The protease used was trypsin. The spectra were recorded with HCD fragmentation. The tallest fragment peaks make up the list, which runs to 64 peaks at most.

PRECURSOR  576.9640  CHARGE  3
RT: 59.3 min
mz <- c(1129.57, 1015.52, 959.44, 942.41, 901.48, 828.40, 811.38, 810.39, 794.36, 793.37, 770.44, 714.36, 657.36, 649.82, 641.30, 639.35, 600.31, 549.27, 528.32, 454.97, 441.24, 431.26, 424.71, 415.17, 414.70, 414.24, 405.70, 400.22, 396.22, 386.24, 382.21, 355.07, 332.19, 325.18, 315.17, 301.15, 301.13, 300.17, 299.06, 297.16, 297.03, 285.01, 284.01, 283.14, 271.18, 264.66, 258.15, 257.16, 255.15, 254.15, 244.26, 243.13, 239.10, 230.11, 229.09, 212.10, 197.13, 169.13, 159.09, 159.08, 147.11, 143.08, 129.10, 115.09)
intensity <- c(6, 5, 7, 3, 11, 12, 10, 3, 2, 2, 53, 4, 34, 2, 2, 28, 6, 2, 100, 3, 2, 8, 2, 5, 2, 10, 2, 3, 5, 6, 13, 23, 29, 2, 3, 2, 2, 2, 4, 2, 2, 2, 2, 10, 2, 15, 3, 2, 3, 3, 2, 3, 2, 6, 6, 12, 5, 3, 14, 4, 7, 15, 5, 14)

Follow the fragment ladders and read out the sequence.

In neutral form, the 3+ precursor at m/z 576.9640 has a mass of 1727.870 Da.

The y ions, taken from the C-terminus, build up from water plus a proton (19.018):
y1 147.11: +128.09 = K
y3 332.19: +185.08 = a gap consistent with A + N, or G + Q
y4 431.26: +99.07 = V
y5 528.32: +97.06 = P
y6 657.36: +129.04 = E
y7 770.44: +113.08 = L/I
y8 901.48: +131.04 = M
y9 1015.52: +114.04 = N
y10 1129.57: +114.05 = N
Gap between the last y ion and the whole peptide (MH+): 599.31 = residues not identified by this step

b series | from N-terminus | start H+ (1.007):
b2 143.08: +142.07 = a gap consistent with A + A
b3 230.11: +87.03 = S
b4 301.15: +71.04 = A
b5 414.24: +113.09 = L/I
b6 600.31: +186.07 = W
b7 714.36: +114.05 = N
b8 828.40: +114.04 = N
b9 959.44: +131.04 = M

Together the steps give [gap 142.07]SALWNNMLEPV[gap 185.08]K, with each open stretch written as its mass. Mass does not tell L from I, so L stands for either.

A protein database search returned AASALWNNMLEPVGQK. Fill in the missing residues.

Gap 142.07 -> AA (142.074)
Gap 185.08 -> GQ (185.080)
The whole peptide comes to 1727.866 Da, against 1727.870 measured.

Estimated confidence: confident
Annotated peaks: 115.09 a2+, 129.10 y1-H2O+, 143.08 b2+, 147.11 y1+, 159.08 internal AS, 159.09 imm. W, 169.13 internal PV-CO, 197.13 internal PV, 212.10 b3-H2O+, 229.09 internal NN, 230.11 b3+, 243.13 internal LE, 254.15 internal PVG, 257.16 y2-H2O+, 258.15 y2-NH3+, 264.66 y5++, 283.14 b4-H2O+, 300.17 internal LW, 301.15 b4+, 315.17 y3-NH3+, 332.19 y3+, 382.21 internal PVGQ, 386.24 a5+, 396.22 b5-H2O+, 414.24 b5+, 415.17 internal WNN, 431.26 y4+, 528.32 y5+, 600.31 b6+, 639.35 y6-H2O+, 649.82 y11-NH3++, 657.36 y6+, 714.36 b7+, 770.44 y7+, 810.39 b8-H2O+, 811.38 b8-NH3+, 828.40 b8+, 901.48 y8+, 942.41 b9-NH3+, 959.44 b9+, 1015.52 y9+, 1129.57 y10+